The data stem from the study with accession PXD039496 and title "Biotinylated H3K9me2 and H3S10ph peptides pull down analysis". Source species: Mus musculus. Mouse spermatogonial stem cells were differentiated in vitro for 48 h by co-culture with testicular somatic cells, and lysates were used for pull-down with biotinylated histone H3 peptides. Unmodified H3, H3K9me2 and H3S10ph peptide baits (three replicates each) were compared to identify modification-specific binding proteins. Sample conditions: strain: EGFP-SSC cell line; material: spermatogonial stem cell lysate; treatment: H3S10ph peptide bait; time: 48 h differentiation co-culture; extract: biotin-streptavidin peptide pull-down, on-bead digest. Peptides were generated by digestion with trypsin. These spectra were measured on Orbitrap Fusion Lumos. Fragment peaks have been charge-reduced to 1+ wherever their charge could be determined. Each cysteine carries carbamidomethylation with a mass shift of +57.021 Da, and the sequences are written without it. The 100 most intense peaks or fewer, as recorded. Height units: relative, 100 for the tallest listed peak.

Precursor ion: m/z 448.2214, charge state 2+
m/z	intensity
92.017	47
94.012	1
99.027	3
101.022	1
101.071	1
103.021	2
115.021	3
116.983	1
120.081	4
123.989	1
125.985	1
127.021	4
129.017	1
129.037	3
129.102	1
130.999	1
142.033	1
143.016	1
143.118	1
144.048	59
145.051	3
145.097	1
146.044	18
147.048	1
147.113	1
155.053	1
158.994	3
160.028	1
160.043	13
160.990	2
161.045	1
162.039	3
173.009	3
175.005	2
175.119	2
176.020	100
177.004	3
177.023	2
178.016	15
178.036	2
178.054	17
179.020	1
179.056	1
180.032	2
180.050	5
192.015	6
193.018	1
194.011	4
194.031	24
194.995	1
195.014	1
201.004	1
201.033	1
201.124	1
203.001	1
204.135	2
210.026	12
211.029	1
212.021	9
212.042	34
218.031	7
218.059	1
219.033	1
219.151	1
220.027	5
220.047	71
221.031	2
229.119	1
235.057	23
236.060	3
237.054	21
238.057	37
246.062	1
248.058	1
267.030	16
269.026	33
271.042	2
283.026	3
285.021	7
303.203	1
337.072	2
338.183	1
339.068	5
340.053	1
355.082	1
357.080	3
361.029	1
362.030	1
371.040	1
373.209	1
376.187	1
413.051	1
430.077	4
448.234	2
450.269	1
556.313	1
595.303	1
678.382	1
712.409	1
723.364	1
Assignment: GCEVFVGK
Certainty: 90%
Not ruled out: none
Molecular formula: C39H62N10O12S
Calculated mass: 894.4269 Da
Peak annotations:
- 147.11: y1
- 204.14: y2
- 303.20: y3
- 450.27: y4
- 678.38: y6
- 218.06: b2
- 129.10: y1-H2O
- 120.08: Imm-F